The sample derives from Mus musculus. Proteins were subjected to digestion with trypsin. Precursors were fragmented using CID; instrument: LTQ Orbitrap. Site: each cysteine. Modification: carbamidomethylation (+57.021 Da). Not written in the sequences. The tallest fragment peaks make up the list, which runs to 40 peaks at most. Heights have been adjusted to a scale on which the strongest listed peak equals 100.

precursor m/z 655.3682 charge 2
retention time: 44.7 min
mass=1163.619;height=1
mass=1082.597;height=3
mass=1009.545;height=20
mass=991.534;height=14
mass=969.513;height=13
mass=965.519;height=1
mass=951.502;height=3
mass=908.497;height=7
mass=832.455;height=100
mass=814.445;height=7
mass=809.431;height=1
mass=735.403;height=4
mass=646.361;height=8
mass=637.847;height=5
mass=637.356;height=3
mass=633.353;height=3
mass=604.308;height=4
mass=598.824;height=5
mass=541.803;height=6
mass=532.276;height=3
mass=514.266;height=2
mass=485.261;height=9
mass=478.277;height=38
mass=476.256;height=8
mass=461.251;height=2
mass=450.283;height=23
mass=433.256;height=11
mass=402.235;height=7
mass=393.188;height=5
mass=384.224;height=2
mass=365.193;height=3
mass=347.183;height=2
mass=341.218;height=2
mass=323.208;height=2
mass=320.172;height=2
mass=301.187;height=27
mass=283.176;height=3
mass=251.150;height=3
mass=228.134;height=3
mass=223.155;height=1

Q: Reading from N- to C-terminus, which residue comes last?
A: That is lysine (K).

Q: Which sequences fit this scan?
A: INLHPSFVTPGK
Match probability: 0.99

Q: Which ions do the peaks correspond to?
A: int LH-CO = 223.155; b2 = 228.134; int LH = 251.150; y3-H2O = 283.176; y3 = 301.187; b3-H2O = 323.208; b3 = 341.218; int NLH = 365.193; y4-H2O = 384.224; y4 = 402.235; a4 = 450.283; b4-NH3 = 461.251; y9-H2O^2 = 476.256; b4 = 478.277; y9^2 = 485.261; int PSFVT = 532.276; y10^2 = 541.803; y11^2 = 598.824; precursor-H2O^2 = 646.361; y7 = 735.403; b7 = 809.431; y8-H2O = 814.445; y8 = 832.455; b8 = 908.497; y9-H2O = 951.502; y9 = 969.513; b9-H2O = 991.534; b9 = 1009.545; y10 = 1082.597; b11 = 1163.619